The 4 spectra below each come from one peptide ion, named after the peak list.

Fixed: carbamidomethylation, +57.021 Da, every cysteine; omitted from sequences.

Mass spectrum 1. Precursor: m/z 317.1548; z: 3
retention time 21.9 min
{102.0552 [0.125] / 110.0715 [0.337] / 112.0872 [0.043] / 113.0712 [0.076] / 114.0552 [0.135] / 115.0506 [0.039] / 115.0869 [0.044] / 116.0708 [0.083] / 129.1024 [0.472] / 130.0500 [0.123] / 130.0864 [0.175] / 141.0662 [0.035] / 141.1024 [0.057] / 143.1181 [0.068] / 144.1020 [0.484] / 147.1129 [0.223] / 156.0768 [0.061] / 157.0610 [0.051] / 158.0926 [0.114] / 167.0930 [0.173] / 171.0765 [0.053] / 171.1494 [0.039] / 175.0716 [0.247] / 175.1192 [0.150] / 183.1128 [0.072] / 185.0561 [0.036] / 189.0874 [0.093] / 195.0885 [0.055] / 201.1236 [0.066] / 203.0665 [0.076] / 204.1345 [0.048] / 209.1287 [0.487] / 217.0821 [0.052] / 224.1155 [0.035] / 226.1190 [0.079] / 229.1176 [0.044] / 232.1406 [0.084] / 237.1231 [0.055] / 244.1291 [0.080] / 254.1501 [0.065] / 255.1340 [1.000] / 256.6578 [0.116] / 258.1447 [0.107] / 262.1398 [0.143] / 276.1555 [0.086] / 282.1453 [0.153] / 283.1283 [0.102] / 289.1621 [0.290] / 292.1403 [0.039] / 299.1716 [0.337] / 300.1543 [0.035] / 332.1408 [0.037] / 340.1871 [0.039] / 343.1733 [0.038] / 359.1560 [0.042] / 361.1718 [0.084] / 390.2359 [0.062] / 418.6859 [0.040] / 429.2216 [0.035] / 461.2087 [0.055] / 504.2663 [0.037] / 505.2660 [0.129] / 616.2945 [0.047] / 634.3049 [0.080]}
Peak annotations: 147.1129 y1, 262.1398 y2, 390.2359 y3, 505.2660 y4, 634.3049 y5, 361.1718 y6^2, 418.6859 y7^2, 229.1176 b2, 129.1024 y1-H2O, 130.0864 y1-NH3, 244.1291 y2-H2O, 616.2945 y5-H2O, 201.1236 a2, 102.0552 immonium E
Proposed sequence: LDSEDKDK
ID confidence: 90%
Alternative assignments: none found
PTMs: none
Molecular formula: C38H64N10O18
Calculated mass: 948.4400 Da
Error: +2.7 ppm
Measured neutral mass: 948.443 Da
Residues the ladder does not order: none

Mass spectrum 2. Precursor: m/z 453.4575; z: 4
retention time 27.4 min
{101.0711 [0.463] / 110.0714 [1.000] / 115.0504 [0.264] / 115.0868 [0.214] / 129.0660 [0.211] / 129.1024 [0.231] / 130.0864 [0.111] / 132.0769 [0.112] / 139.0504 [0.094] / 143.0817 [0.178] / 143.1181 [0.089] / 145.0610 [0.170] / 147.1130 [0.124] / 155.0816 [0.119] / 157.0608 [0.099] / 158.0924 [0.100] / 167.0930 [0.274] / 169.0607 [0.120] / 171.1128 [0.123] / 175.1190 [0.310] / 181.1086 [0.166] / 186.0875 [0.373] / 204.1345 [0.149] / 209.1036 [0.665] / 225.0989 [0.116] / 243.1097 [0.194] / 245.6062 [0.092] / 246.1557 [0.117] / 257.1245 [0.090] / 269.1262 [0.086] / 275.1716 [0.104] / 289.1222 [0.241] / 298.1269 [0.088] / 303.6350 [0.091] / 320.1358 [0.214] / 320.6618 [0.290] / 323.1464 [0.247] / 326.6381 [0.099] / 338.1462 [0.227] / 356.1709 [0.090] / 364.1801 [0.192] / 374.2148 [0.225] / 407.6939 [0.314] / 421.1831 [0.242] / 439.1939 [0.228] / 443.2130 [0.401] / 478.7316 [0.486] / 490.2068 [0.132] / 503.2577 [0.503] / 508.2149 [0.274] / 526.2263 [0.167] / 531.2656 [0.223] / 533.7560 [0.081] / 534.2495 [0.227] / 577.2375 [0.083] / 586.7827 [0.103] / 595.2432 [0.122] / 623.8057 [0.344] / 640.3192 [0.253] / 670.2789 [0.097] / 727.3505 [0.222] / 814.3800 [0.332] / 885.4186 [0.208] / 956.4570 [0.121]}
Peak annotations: 175.1190 y1, 246.1557 y2, 374.2148 y3, 503.2577 y4, 640.3192 y5, 320.6618 y5^2, 727.3505 y6, 364.1801 y6^2, 814.3800 y7, 407.6939 y7^2, 885.4186 y8, 443.2130 y8^2, 956.4570 y9, 478.7316 y9^2, 209.1036 b2, 338.1462 b3, 439.1939 b4, 526.2263 b5, 670.2789 b7, 158.0924 y1-NH3, 533.7560 y10-H2O^2, 534.2495 y10-NH3^2, 320.1358 b3-H2O, 421.1831 b4-H2O, 508.2149 b5-H2O, 595.2432 b6-H2O, 298.1269 b6-H2O^2, 326.6381 b7-H2O^2, 181.1086 a2, 115.0504 internal GG, 115.0868 internal AA-CO, 143.0817 internal AA, 145.0610 internal SG, 186.0875 internal GQ, 225.0989 internal SH, 243.1097 internal GGQ, 257.1245 internal GQA, 101.0711 immonium Q, 110.0714 immonium H
Proposed sequence: HAETSSGGQAASSHEQAR
ID confidence: 99%
Alternative assignments: none found
PTMs: none
Molecular formula: C70H111N27O30
Calculated mass: 1809.7990 Da
Error: +1.0 ppm
Measured neutral mass: 1809.801 Da
Residues the ladder does not order: H1-A2, S6-G7, G8-Q9

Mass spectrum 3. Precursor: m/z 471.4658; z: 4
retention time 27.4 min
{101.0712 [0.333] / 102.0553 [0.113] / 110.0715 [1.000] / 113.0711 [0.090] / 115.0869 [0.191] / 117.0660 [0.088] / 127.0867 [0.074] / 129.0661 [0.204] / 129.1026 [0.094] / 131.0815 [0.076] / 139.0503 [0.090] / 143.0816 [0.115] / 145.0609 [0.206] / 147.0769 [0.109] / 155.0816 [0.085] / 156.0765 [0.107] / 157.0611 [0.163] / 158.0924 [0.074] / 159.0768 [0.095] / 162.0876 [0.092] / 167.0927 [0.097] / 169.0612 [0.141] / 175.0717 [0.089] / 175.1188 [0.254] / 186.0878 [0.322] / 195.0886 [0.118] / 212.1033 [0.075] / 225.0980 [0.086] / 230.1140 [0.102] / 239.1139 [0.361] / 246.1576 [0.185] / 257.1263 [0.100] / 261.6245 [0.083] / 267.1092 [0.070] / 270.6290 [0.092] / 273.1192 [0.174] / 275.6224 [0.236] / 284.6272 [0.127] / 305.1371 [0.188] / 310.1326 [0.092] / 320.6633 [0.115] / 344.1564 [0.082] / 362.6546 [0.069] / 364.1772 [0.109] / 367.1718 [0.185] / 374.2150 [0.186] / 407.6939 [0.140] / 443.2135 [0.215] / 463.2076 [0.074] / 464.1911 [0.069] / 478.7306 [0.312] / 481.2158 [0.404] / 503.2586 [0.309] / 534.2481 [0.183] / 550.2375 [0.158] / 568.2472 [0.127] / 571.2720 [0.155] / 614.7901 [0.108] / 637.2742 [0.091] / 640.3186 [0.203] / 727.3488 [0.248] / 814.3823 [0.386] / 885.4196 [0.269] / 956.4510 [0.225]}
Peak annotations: 175.1188 y1, 246.1576 y2, 374.2150 y3, 503.2586 y4, 640.3186 y5, 320.6633 y5^2, 727.3488 y6, 364.1772 y6^2, 814.3823 y7, 407.6939 y7^2, 885.4196 y8, 443.2135 y8^2, 956.4510 y9, 478.7306 y9^2, 571.2720 y11^2, 614.7901 y12^2, 239.1139 b2, 367.1718 b3, 481.2158 b4, 568.2472 b5, 284.6272 b5^2, 158.0924 y1-NH3, 534.2481 y10-NH3^2, 463.2076 b4-H2O, 550.2375 b5-H2O, 275.6224 b5-H2O^2, 637.2742 b6-H2O, 362.6546 b7-H2O^2, 115.0869 internal AA-CO, 117.0660 internal SG-CO, 131.0815 internal AS-CO, 143.0816 internal AA, 145.0609 internal SG, 147.0769 internal SS-CO, 157.0611 internal SS-H2O, 159.0768 internal AS, 175.0717 internal SS, 186.0878 internal GQ, 212.1033 internal TQ-H2O, 225.0980 internal SH, 230.1140 internal TQ, 257.1263 internal GQA, 267.1092 internal HE, 273.1192 internal SGQ, 344.1564 internal TQN, 101.0712 immonium Q, 102.0553 immonium E, 110.0715 immonium H
Proposed sequence: HTQNSSSGQAASSHEQAR
ID confidence: 99%
Alternative assignments: none found
PTMs: none
Molecular formula: C72H115N29O31
Calculated mass: 1881.8314 Da
Error: +1.4 ppm
Measured neutral mass: 1881.834 Da
Residues the ladder does not order: H1-T2, G8-Q9

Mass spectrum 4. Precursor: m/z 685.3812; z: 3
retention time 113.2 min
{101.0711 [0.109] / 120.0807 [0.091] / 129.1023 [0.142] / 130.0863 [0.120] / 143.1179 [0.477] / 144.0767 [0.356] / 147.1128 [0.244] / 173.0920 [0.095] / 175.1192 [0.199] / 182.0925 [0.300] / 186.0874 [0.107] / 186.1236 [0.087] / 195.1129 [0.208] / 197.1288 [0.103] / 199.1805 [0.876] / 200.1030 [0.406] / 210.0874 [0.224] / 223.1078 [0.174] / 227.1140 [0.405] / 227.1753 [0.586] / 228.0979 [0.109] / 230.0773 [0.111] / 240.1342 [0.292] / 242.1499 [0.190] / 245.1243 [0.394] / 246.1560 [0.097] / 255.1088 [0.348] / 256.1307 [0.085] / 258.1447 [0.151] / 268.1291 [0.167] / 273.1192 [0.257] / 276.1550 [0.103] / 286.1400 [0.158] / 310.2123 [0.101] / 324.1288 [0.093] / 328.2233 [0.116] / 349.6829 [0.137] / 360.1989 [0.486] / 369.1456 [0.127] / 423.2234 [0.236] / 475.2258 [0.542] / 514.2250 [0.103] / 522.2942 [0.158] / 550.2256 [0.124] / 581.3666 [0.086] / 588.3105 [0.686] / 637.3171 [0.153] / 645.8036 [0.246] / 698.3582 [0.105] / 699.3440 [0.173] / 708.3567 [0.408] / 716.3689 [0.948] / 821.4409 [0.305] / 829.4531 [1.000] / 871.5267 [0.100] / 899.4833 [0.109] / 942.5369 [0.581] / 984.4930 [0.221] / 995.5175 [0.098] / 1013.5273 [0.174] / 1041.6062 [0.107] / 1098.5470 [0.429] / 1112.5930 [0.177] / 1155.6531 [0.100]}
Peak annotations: 175.1192 y1, 246.1560 y2, 360.1989 y3, 475.2258 y4, 588.3105 y5, 716.3689 y6, 829.4531 y7, 942.5369 y8, 1041.6062 y9, 1155.6531 y10, 227.1753 b2, 328.2233 b3, 899.4833 b9, 1013.5273 b10, 1112.5930 b11, 698.3582 y6-H2O, 699.3440 y6-NH3, 349.6829 y6-H2O^2, 310.2123 b3-H2O, 581.3666 b6-H2O, 995.5175 b10-H2O, 199.1805 a2, 173.0920 internal TA, 186.0874 internal NA, 230.0773 internal DN, 242.1499 internal LQ, 101.0711 immonium Q
Proposed sequence: ILTATVDNANVLLQIDNAR
ID confidence: 99%
Alternative assignments: none found
PTMs: none
Molecular formula: C88H152N26O30
Calculated mass: 2053.1168 Da
Error: +2.4 ppm
Measured neutral mass: 2053.122 Da
Residues the ladder does not order: A4-A9

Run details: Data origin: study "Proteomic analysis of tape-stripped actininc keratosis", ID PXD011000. Origin (species): Homo sapiens. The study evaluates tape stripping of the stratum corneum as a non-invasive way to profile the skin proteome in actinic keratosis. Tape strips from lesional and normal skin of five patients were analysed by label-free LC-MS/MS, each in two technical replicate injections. Enzyme used for proteolysis: trypsin. Acquisition: HCD on Q Exactive.